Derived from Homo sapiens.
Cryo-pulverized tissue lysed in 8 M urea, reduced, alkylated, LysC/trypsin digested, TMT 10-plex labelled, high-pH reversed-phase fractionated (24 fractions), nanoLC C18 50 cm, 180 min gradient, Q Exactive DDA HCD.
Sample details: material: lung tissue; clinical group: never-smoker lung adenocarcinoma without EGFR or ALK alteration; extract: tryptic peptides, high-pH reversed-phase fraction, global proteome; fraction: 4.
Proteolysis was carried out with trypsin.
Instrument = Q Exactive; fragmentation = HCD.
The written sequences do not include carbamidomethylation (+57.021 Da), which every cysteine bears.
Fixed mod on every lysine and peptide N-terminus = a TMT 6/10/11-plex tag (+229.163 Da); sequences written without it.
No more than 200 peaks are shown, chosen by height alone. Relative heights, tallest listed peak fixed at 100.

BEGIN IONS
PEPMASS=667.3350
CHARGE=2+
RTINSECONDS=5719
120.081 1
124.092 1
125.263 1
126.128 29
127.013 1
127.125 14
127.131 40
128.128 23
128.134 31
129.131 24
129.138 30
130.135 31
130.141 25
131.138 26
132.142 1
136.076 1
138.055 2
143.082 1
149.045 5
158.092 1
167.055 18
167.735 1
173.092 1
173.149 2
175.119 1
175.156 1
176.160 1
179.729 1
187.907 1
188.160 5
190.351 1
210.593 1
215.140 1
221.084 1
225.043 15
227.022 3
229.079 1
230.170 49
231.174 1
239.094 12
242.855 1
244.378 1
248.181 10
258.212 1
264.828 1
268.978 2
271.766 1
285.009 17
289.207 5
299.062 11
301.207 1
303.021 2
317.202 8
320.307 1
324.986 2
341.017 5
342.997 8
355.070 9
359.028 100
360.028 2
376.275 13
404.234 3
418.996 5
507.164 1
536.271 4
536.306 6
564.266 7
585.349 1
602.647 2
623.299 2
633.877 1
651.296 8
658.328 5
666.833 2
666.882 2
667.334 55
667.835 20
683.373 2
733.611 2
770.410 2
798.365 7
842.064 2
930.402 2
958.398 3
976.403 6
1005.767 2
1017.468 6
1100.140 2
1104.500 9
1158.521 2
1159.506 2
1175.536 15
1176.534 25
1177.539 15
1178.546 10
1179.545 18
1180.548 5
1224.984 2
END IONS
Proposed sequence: SSCSFCK
Conf.: confident, 99%
Formula: C50[13C]8H94N12[15N]2O17S2; Calculated mass: 1332.6572 Da; Mass error: -1.3 ppm; Intensity explained: 55%; From protein: RNA-binding protein 6 (RBM6, P78332); Position in protein: 554-560; Residues the ladder does not order: none
Peak identities: [(667.334, "precursor^2+"), (230.170, "whole tag"), (127.131, "reporter ion"), (130.135, "reporter ion"), (128.134, "reporter ion"), (129.138, "reporter ion"), (126.128, "reporter ion"), (131.138, "reporter ion"), (130.141, "reporter ion"), (129.131, "reporter ion"), (128.128, "reporter ion"), (667.835, "precursor^2+ 13C"), (127.125, "reporter ion"), (376.275, "y1"), (317.202, "b1"), (651.296, "b4"), (798.365, "b5"), (564.266, "b3"), (536.306, "y2"), (1017.468, "y6"), (289.207, "a1"), (658.328, "precursor-H2O^2+"), (536.271, "a3"), (404.234, "b2"), (958.398, "b6"), (623.299, "a4"), (770.410, "y4"), (683.373, "y3"), (930.402, "a6"), (231.174, "whole tag 13C"), (120.081, "immonium F"), (132.142, "reporter ion 13C")]